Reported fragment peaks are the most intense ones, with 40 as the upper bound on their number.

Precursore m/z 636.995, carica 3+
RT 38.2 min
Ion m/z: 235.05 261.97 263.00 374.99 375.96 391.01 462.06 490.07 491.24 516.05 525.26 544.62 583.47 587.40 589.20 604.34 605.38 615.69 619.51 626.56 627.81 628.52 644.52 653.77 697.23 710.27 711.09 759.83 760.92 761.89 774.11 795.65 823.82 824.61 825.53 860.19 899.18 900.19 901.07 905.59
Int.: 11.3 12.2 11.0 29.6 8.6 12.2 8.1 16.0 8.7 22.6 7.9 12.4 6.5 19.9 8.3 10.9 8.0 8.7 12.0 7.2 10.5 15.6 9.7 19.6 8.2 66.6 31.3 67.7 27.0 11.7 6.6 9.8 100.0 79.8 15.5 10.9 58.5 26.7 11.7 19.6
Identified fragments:
m/z 516.05: y5
m/z 525.26: y10 2+
m/z 589.20: y11 2+ +K
m/z 653.77: y12 2+ +E
m/z 710.27: y13 2+ +L
m/z 759.83: y14 2+ +V
m/z 795.65: y15 2+ +A
m/z 823.82: y16 2+ +G
m/z 905.59: y17 2+ +Y
m/z 391.01: b4
m/z 490.07: b5 +V
m/z 860.19: b8 +LEK
m/z 615.69: b12 2+
m/z 697.23: b13 2+ +Y
m/z 235.05: a2
Best candidate: VYGAVLEKPSDAYPNASK
Estimated probability: 99%
Mods: none
Calculated monoisotopic mass: 1907.9629 Da
Bonds covered: 10 of 17
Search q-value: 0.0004
Precursor neutral mass: 1907.963 Da

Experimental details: The digesting enzyme was trypsin. Fragmented by CID. Fragment tolerance: 0.5 m/z.